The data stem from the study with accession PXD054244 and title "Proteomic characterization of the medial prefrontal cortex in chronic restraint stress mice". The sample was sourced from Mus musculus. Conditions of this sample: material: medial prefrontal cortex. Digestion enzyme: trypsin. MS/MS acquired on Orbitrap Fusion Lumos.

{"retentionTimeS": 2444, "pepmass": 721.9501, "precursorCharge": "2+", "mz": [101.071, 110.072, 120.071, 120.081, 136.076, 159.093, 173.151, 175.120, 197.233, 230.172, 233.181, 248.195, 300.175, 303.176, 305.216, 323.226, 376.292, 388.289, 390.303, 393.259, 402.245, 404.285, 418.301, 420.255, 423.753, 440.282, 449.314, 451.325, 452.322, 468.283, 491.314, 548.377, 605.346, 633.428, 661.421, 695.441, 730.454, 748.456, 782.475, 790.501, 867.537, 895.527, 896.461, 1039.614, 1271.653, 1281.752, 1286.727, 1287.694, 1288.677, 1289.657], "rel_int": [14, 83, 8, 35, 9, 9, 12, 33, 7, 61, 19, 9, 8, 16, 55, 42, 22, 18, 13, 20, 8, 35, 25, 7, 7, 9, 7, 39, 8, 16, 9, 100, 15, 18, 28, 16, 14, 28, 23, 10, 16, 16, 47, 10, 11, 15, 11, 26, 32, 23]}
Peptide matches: {"[TMTpro]-VSGISFPK[TMTpro]": "almost certain"}
PTMs: a TMTpro tag on the N-terminus and a TMTpro tag on K8
Calculated mass: 1441.8790 Da
Precursor error: +4.6 ppm
Cleavages seen: 6 of 7
Source protein: Threonine--tRNA ligase, mitochondrial (Tars2, Q3UQ84)
Protein positions: 281-288
Order not fixed by the main ion series: G3-I4
Labelled peaks: 451.325 is y1 | 548.377 is y2 | 695.441 is y3 | 782.475 is y4 | 1039.614 is y7 | 404.285 is b1 | 491.314 is b2 | 661.421 is b4 | 748.456 is b5 | 895.527 is b6 | 468.283 is y6-NH3^2+ | 730.454 is b5-H2O | 376.292 is a1 | 633.428 is a4 | 120.081 is imm F | 305.216 is whole tag